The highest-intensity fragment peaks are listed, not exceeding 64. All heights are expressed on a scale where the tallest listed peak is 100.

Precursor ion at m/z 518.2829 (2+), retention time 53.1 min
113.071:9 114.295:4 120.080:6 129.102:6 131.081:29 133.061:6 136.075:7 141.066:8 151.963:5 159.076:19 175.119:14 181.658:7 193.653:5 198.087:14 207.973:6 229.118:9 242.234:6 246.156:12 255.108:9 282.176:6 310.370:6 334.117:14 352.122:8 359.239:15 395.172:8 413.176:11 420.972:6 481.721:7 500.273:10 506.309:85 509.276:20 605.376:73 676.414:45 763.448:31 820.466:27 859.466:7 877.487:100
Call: GTGGSAVFIAR, 99%
Mods: none; Chemical formula: C45H74N14O14; Mass error: +0.3 ppm; Matched intensity: 78%; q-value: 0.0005
What each peak is:
y_1 +R	175.12
y_2 +A	246.16
y_3 +I	359.24
y_4 +F	506.31
y_5 +V	605.38
y_6 +A	676.41
y_7 +S	763.45
y_8 +G	820.47
y_9 +G	877.49
b_2 +GT	159.08
b_2-H2O	141.07
b_3-H2O	198.09
b_4-H2O	255.11
b_6-H2O	413.18
a_2	131.08
parent-H2O++	509.28
imm F	120.08

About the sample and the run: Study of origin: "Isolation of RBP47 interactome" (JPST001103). Organism of origin: Arabidopsis thaliana. Experimental condition: material: leaf; extract: anti-GFP immunoprecipitate, on-bead tryptic digest. Enzymatic digestion was performed using trypsin. The instrument was LTQ Orbitrap.